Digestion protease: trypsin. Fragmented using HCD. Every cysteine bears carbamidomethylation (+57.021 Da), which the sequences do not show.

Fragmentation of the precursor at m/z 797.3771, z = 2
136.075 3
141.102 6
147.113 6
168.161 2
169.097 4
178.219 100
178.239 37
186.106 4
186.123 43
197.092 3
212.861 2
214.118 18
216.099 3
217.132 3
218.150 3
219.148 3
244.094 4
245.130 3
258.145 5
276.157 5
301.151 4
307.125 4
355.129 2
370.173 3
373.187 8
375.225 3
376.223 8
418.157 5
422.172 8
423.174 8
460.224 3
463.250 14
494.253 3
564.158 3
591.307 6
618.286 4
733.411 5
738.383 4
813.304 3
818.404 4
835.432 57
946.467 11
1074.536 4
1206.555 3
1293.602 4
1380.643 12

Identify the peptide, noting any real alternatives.
NVSSDQQPFQSSAAK
Chance of being right: 0.99
Lower-ranked matches: none

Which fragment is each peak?
y1: 147.113
y2: 218.150
y4: 376.223
y5: 463.250
y6: 591.307
y7: 738.383
y8: 835.432
y12: 1293.602
y13: 1380.643
b2: 214.118
b3: 301.151
y8-NH3: 818.404
y9-NH3: 946.467
y10-NH3: 1074.536
b2-NH3: 197.092
b4-H2O: 370.173
a2: 186.123
QS internal: 216.099
PF-CO internal: 217.132
DQ internal: 244.094
PF internal: 245.130
QPF internal: 373.187
SSDQ internal: 418.157
PFQSSA internal: 618.286

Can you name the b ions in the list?
b2 and b3.

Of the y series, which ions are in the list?
y1, y2, y4, y5, y6, y7, y8, y12 and y13.

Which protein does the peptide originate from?
DNA-directed RNA polymerases IV and V subunit 4 (NRPD4, Q6DBA5), residues 48 to 62 (not unique: other genes encoding it, 5).